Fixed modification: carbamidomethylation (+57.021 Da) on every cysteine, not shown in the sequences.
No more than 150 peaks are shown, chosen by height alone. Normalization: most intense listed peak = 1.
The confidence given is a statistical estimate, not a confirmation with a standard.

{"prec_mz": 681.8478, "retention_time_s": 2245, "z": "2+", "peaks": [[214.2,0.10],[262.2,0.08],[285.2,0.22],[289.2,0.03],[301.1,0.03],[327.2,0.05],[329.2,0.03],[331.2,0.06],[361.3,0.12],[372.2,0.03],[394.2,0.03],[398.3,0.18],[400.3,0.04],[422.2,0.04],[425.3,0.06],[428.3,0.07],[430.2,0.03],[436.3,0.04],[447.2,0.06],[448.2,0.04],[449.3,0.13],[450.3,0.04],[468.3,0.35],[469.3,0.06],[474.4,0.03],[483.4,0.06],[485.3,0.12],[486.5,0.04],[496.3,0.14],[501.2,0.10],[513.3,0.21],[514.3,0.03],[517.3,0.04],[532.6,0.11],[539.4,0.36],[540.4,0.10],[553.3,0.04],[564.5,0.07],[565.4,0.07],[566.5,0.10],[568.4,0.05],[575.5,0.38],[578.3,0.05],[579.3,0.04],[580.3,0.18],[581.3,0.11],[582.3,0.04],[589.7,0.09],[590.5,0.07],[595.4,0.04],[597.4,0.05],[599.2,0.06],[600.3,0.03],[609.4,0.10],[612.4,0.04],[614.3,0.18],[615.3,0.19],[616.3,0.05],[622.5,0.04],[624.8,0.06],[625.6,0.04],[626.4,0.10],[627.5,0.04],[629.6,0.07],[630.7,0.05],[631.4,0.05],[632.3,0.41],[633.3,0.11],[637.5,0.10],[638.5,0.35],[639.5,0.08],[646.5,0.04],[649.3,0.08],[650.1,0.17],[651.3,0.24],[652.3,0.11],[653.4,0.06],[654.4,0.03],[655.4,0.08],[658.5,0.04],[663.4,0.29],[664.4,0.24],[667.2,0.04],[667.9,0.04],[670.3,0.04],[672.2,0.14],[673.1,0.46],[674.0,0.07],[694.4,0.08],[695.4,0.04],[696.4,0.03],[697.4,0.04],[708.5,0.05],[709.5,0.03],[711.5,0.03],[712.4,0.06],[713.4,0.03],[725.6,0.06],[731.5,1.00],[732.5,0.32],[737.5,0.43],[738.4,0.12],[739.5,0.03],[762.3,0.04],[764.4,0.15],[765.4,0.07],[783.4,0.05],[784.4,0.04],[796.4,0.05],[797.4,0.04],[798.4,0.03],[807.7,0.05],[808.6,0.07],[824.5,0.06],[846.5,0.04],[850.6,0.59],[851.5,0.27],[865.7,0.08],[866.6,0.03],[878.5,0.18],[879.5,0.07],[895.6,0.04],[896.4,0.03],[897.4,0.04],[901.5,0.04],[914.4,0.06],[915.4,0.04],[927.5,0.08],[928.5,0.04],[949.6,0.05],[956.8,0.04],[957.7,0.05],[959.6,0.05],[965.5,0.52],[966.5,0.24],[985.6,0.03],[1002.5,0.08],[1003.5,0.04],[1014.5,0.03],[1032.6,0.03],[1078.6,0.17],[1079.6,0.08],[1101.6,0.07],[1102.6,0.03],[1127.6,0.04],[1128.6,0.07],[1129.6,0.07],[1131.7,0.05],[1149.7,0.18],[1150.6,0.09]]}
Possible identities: {"NVALSM(+15.99)PCIVSR": "99%"}
Formula: C56H99N17O18S2
Calculated monoisotopic mass: 1361.6795 Da
Mass error: +1.1 ppm
Matched intensity: 40%
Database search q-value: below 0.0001
From protein: L-lactate dehydrogenase (ldh, U1FA75)
Residues: 272-283
Organism: Cutibacterium granulosum
Observed mass: 1361.681 Da
Stretches of unproven order: N1-V2, P7-C8, S11-R12
Peak identities:
214.2  b2
262.2  y2
285.2  b3
361.3  y3
398.3  b4
468.3  b5-NH3
469.3  b5-NH3+i
474.4  y4
485.3  b5
486.5  b5+i
575.5  y10^2
614.3  b6-H2O
615.3  b6-NH3
616.3  b6-NH3+i
632.3  b6
633.3  b6+i
673.1  parent-H2O^2
711.5  b7-H2O
712.4  b7-NH3
731.5  y6
732.5  y6+i
878.5  y7
879.5  y7+i
965.5  y8
966.5  y8+i
985.6  b9-NH3
1002.5  b9
1003.5  b9+i
1078.6  y9
1079.6  y9+i
1101.6  b10
1102.6  b10+i
1149.7  y10
1150.6  y10+i

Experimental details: The sample is from Cutibacterium granulosum DSM 20700. For digestion, trypsin was used. Which instrument and fragmentation? Orbitrap Fusion Lumos and CID. Fragment m/z values are accurate only to about 0.5.